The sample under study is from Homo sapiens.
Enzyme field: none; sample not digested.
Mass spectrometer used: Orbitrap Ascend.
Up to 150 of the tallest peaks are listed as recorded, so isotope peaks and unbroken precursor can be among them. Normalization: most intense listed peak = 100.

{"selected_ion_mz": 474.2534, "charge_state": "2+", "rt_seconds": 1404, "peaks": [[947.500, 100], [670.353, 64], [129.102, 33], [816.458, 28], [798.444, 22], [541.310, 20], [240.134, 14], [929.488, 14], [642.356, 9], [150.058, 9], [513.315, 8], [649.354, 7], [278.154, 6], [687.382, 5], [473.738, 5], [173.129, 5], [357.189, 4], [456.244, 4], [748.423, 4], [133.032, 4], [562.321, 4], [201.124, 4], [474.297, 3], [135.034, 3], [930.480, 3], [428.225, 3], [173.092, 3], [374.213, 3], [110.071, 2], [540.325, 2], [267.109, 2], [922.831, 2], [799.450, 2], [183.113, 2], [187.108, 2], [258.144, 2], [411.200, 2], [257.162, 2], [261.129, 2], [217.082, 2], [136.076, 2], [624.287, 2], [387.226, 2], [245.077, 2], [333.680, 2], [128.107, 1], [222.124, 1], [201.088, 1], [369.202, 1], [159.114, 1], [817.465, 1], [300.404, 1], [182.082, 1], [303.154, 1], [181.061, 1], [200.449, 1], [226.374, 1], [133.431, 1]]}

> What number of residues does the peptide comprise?
It has 8 residues.

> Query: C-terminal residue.
Methionine, symbol M.

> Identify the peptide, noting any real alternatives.
AERAIEKM
Confidence: 99%

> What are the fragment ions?
150.058 y1, 173.092 a2, 201.088 b2, 261.129 y2-NH3, 278.154 y2, 357.189 b3, 374.213 y6^2+, 411.200 b4-NH3, 428.225 b4, 513.315 a5, 541.310 b5, 642.356 a6, 670.353 b6, 798.444 b7, 799.450 b7 M+1, 947.500 precursor